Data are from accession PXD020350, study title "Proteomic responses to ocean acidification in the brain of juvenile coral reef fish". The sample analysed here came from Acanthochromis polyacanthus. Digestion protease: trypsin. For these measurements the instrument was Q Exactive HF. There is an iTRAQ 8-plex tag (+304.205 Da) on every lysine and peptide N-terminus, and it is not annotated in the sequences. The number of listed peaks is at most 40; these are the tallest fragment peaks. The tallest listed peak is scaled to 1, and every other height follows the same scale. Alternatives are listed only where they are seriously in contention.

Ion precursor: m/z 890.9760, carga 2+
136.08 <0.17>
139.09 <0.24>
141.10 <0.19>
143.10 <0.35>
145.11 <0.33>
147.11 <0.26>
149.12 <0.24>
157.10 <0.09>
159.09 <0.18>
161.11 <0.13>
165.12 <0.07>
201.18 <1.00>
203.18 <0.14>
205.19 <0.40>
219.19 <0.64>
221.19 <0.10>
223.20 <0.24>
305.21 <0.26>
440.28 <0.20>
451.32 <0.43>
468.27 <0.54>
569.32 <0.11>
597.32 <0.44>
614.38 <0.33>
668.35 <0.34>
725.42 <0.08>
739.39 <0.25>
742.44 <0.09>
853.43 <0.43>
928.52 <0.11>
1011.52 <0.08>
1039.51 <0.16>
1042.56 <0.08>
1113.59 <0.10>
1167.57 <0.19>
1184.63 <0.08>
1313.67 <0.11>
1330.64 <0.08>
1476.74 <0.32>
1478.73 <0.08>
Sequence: YEAANWQYK [secure, 99%]
Formula: C69[13C]14H121N19[15N]2O22; Backbone bonds with an ion: 8 of 8; Source protein: Proteasome subunit alpha type (PSMA6, A0A3Q1EK27); Position in protein: 96-104; Order taken from the database: none
Identified fragments:
136.08 <0.17> = immonium Y
139.09 <0.24> = none
141.10 <0.19> = none
143.10 <0.35> = none
145.11 <0.33> = none
147.11 <0.26> = none
149.12 <0.24> = none
157.10 <0.09> = none
159.09 <0.18> = immonium W
161.11 <0.13> = none
165.12 <0.07> = none
201.18 <1.00> = none
203.18 <0.14> = none
205.19 <0.40> = none
219.19 <0.64> = none
221.19 <0.10> = none
223.20 <0.24> = none
305.21 <0.26> = tag ion
440.28 <0.20> = a1
451.32 <0.43> = y1
468.27 <0.54> = b1
569.32 <0.11> = a2
597.32 <0.44> = b2
614.38 <0.33> = y2
668.35 <0.34> = b3
725.42 <0.08> = y3-NH3
739.39 <0.25> = b4
742.44 <0.09> = y3
853.43 <0.43> = b5
928.52 <0.11> = y4
1011.52 <0.08> = a6
1039.51 <0.16> = b6
1042.56 <0.08> = y5
1113.59 <0.10> = y6
1167.57 <0.19> = b7
1184.63 <0.08> = y7
1313.67 <0.11> = y8
1330.64 <0.08> = b8
1476.74 <0.32> = none
1478.73 <0.08> = none